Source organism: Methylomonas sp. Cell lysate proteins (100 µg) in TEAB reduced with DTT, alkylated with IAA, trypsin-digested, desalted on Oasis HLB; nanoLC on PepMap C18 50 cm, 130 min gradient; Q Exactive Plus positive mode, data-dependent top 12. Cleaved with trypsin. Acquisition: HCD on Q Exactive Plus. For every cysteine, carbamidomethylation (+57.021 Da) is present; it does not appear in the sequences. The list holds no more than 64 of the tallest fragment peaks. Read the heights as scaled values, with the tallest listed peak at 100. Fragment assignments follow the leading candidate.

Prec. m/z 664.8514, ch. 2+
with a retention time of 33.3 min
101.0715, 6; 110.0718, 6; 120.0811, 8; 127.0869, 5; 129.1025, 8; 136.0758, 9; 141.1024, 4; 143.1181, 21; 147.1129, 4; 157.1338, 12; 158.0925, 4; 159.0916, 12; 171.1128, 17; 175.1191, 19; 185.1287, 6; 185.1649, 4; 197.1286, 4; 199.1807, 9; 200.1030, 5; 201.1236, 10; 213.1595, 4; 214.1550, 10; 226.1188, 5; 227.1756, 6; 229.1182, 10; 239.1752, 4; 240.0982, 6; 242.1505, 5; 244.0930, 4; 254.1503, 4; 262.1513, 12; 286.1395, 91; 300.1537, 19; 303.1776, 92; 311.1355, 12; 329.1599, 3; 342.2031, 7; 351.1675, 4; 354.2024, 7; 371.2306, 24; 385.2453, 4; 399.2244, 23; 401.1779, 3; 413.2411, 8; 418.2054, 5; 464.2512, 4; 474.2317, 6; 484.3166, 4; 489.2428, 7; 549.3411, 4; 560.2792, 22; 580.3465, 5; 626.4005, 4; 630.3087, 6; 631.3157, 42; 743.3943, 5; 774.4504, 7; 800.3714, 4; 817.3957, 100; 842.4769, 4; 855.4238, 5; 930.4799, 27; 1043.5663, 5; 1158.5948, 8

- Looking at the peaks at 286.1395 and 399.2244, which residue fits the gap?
  gap=113.0849; residue=leucine or isoleucine (L/I); residue mass=113.0841

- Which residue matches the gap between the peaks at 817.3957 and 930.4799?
  gap=113.0842; residue=leucine or isoleucine (L/I); residue mass=113.0841

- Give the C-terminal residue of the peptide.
  The residue is arginine (R).

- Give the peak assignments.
  m/z 175.12: y1
m/z 303.18: y2
m/z 418.21: y3
m/z 489.24: y4
m/z 560.28: y5
m/z 631.32: y6
m/z 817.40: y7
m/z 930.48: y8
m/z 1043.57: y9
m/z 1158.59: y10
m/z 171.11: b2
m/z 286.14: b3
m/z 399.22: b4
m/z 158.09: y1-NH3
m/z 401.18: y3-NH3
m/z 800.37: y7-NH3
m/z 143.12: a2
m/z 371.23: a4
m/z 199.18: int LI-CO
m/z 201.12: int DL-CO
m/z 227.18: int LI
m/z 229.12: int DL
m/z 244.09: int DQ
m/z 300.15: int ADL
m/z 329.16: int WAA
m/z 342.20: int DLI
m/z 413.24: int ADLI
m/z 101.07: Q immonium
m/z 159.09: W immonium

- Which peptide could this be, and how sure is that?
    VADLIWAAADQR	secure

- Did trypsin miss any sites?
  Count: 0.

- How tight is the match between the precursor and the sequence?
  Calculation gives m/z 664.8515, hence an error of -0.2 ppm.

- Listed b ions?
  b2, b3 and b4.

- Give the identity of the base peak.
  The ion y7 accounts for m/z 817.3957: the last 7 residues (WAAADQR), charge 1+.